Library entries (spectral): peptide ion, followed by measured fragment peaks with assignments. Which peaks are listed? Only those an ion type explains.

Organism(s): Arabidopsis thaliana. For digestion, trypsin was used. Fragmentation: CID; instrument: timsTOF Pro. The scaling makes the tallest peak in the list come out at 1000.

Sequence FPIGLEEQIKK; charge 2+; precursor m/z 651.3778
(1301.760; 1000) parent,
(1154.698; 393) y10,
(944.549; 179) y8,
(568.850; 52) y10-H2O 2+,
(275.212; 37) y2,
(245.133; 36) b2,
(645.408; 35) y5,
(528.327; 34) b5,
(914.479; 23) b8,
(639.343; 19) internal-PIGLEE
Certainty: 0.99

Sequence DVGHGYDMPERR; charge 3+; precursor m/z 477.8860
(1217.566; 1000) y10,
(512.245; 521) y8 2+,
(688.366; 432) y5,
(1160.549; 339) y9,
(540.301; 260) y4-NH3,
(1431.658; 249) parent,
(439.548; 180) y11 3+,
(744.305; 137) b7,
(557.317; 122) y4,
(600.770; 105) y10-NH3 2+,
(473.185; 72) internal-HGYD,
(1006.458; 72) y8-NH3,
(409.190; 69) b4,
(671.332; 44) y5-NH3,
(336.124; 42) internal-GYD,
(803.398; 39) y6,
(331.228; 37) y2,
(443.245; 34) y3-NH3,
(483.734; 34) y7 2+
Certainty: 0.99